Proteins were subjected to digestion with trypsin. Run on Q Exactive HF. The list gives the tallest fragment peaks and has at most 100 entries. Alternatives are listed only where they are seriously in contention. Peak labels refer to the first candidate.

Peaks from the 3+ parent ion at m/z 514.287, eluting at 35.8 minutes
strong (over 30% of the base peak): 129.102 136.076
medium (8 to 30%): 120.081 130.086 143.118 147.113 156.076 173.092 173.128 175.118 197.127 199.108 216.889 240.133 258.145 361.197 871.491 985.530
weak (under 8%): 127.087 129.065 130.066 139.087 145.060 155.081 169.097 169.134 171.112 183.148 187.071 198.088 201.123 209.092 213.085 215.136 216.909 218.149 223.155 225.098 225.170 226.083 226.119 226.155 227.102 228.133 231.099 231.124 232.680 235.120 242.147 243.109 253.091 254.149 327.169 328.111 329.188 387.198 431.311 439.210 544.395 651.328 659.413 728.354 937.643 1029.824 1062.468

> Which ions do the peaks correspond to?
y1 +K at 147.113, y3 +KR at 431.311, y4 +L at 544.395, y5 +D at 659.413, y7 +PD at 871.491, y8 +N at 985.530, b2 +SG at 145.060, b3 +L at 258.145, b4 +A at 329.188, y1-H2O at 129.102, y1-NH3 at 130.086, b3-H2O at 240.133

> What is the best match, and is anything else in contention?
SGLAVQNPDDLKRK
Match probability: 0.99
Alternatives: none close

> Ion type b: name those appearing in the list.
b2, b3 and b4.

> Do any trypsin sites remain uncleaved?
Uncut after K12 and R13; total 2.

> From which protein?
UBX domain-containing protein 1 (Aud_006453, A0A8E0QWG1, Aspergillus udagawae), residues 135 to 148; the same sequence is also encoded elsewhere (other genes: 4).